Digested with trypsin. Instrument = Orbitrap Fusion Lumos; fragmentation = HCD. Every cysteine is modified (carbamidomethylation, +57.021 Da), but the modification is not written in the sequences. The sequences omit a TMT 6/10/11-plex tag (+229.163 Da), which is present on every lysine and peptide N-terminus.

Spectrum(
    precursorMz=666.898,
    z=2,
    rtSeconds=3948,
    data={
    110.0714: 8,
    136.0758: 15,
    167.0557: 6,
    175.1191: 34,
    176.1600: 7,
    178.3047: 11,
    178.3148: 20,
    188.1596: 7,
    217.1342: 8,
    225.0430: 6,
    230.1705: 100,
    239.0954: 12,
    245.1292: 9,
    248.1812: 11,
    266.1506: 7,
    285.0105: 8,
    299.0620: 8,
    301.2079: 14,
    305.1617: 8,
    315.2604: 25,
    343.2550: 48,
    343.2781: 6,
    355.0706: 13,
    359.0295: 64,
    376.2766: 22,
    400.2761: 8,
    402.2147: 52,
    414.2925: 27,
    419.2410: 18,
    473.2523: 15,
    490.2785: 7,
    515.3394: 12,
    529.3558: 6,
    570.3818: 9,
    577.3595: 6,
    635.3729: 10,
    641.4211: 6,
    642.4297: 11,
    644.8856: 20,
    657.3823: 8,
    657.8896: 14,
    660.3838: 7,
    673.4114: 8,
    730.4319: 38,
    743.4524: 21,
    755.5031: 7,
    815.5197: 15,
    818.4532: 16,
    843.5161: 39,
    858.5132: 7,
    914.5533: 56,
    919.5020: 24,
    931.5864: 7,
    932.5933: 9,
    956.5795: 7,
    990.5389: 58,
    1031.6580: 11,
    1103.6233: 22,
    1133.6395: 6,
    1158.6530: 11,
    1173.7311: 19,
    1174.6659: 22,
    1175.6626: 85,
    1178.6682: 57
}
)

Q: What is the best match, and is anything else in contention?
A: LATGTGIAPFR
P(correct): 0.99
Close rivals: nothing close

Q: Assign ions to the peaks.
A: 175.1191 -> y1, 217.1342 -> int. PF-CO, 230.1705 -> whole tag, 245.1292 -> int. PF, 305.1617 -> y2-NH3, 315.2604 -> a1, 343.2550 -> b1, 402.2147 -> y3-NH3, 414.2925 -> b2, 419.2410 -> y3, 473.2523 -> y4-NH3, 490.2785 -> y4, 515.3394 -> b3, 657.8896 -> precursor-H2O++, 660.3838 -> y6, 673.4114 -> b5, 730.4319 -> b6, 815.5197 -> a7, 818.4532 -> y8, 843.5161 -> b7, 914.5533 -> b8, 919.5020 -> y9, 990.5389 -> y10

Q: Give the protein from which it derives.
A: Ferredoxin--NADP reductase, leaf isozyme 2, chloroplastic (LFNR2, Q8W493), residues 223 to 233; number of other genes with the same peptide: 2.